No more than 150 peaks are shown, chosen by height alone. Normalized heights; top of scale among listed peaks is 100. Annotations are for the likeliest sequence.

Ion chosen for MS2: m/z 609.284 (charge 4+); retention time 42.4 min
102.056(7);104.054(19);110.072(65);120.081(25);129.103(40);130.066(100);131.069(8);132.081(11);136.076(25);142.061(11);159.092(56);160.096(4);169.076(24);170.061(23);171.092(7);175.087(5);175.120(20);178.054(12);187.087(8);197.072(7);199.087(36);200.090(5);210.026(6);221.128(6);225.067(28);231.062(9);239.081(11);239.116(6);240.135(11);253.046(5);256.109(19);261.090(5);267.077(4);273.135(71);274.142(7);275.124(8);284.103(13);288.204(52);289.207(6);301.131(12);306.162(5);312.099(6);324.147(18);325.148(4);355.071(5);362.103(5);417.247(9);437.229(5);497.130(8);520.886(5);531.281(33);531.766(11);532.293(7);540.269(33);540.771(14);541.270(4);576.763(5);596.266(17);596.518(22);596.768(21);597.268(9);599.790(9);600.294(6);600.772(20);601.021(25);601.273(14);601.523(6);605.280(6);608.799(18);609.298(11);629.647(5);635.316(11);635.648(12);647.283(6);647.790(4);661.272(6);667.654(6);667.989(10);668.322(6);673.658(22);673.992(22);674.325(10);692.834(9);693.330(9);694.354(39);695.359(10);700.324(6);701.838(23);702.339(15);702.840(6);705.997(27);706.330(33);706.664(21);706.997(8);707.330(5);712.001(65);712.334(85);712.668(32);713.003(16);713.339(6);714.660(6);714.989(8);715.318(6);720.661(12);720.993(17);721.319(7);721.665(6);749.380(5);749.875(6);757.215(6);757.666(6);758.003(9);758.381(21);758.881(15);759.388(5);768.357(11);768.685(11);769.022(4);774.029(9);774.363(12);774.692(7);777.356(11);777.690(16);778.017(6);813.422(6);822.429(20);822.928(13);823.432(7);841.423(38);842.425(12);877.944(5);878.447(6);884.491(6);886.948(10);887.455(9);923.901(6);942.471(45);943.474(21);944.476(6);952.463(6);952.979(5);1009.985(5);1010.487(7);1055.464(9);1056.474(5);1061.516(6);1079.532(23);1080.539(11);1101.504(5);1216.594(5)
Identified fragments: [(712.33, "y16^3+ isotope"), (273.14, "a2"), (712.00, "y16^3+"), (110.07, "Imm-H"), (159.09, "Imm-W"), (288.20, "y2"), (942.47, "y7"), (694.35, "y5"), (841.42, "y6"), (540.27, "y8^2+"), (712.67, "y16^3+ 2nd isotope"), (136.08, "Imm-Y"), (120.08, "Imm-F"), (701.84, "y10^2+"), (1079.53, "y8"), (673.99, "y15^3+ isotope"), (673.66, "y15^3+"), (758.38, "y11^2+"), (943.47, "y7 isotope"), (822.43, "y12^2+"), (175.12, "y1"), (104.05, "Imm-M"), (324.15, "internal WH"), (713.00, "y16^3+ 3rd isotope"), (758.88, "y11^2+ isotope"), (702.34, "y10^2+ isotope"), (540.77, "y8^2+ isotope"), (284.10, "b2-17"), (822.93, "y12^2+ isotope"), (635.65, "y14^3+ isotope"), (774.36, "y17^3+ isotope"), (301.13, "b2"), (842.43, "y6 isotope"), (635.32, "y14^3+"), (1080.54, "y8 isotope"), (695.36, "y5 isotope"), (886.95, "y13^2+"), (674.33, "y15^3+ 2nd isotope"), (599.79, "y9-18^2+"), (693.33, "y10-17^2+"), (774.03, "y17^3+"), (231.06, "internal DD"), (887.46, "y13^2+ isotope"), (417.25, "y3"), (692.83, "y10-18^2+"), (275.12, "internal HH"), (102.06, "Imm-E"), (774.69, "y17^3+ 2nd isotope"), (1010.49, "y15^2+ isotope"), (823.43, "y12^2+ 2nd isotope"), (813.42, "y12-18^2+"), (702.84, "y10^2+ 2nd isotope"), (878.45, "y13-18^2+ isotope"), (600.29, "y9-18^2+ isotope"), (952.46, "y14^2+"), (749.88, "y11-17^2+"), (289.21, "y2 isotope"), (239.12, "internal HT"), (944.48, "y7 2nd isotope"), (1061.52, "y8-18"), (759.39, "y11^2+ 2nd isotope"), (877.94, "y13-18^2+"), (1216.59, "y9"), (362.10, "internal DDM"), (1009.99, "y15^2+"), (749.38, "y11-18^2+"), (437.23, "internal IWH"), (261.09, "internal ME"), (160.10, "Imm-W isotope"), (541.27, "y8^2+ 2nd isotope"), (325.15, "internal WH isotope")]
Putative peptide: NWDDMEKIWHHTFYNELR
Assignment confidence: 99%
Modifications: none
Calculated monoisotopic mass: 2433.0960 Da
Backbone bonds with an ion: 16 of 17
Observed mass: 2433.107 Da
Stretches of unproven order: Y14-N15

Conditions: Material from Homo sapiens was analysed. Sample details: strain: HUVEC; material: endothelial cell lysate immunoprecipitate; treatment: VEGF; time: 60 min; method: nanoLC-MS/MS Q Exactive, label-free DDA. Fragmentation mode: HCD.